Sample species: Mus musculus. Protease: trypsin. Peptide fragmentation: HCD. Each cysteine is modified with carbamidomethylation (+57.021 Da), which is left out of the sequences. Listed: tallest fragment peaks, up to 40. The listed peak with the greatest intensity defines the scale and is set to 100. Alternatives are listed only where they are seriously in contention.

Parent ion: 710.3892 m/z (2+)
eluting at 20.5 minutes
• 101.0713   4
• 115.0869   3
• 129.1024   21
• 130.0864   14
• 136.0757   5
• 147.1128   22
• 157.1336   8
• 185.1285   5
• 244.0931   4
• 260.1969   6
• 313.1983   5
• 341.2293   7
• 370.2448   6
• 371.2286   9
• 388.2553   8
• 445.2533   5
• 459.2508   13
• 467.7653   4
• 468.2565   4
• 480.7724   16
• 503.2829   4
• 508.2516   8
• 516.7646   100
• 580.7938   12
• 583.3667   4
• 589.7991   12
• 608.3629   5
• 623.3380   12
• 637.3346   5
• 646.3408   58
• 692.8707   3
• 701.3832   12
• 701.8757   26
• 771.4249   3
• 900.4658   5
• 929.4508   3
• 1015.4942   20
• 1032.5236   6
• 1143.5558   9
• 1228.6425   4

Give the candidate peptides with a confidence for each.
LARQRYEDQLK, 0.99

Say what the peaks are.
101.07 → immonium Q
129.10 → y1-H2O
130.09 → y1-NH3
136.08 → immonium Y
147.11 → y1
157.13 → a2
185.13 → b2
244.09 → DQ internal
260.20 → y2
313.20 → b5++
341.23 → b3
370.24 → y3-H2O
371.23 → y3-NH3
388.26 → y3
459.25 → b7++
503.28 → y4
508.25 → b8-NH3++
516.76 → b8++
580.79 → b9++
608.36 → b5-NH3
637.33 → b10++
701.38 → parent-H2O++
701.88 → parent-NH3++
771.42 → b6-NH3
900.47 → b7-NH3
1015.49 → b8-NH3
1032.52 → b8
1143.56 → b9-NH3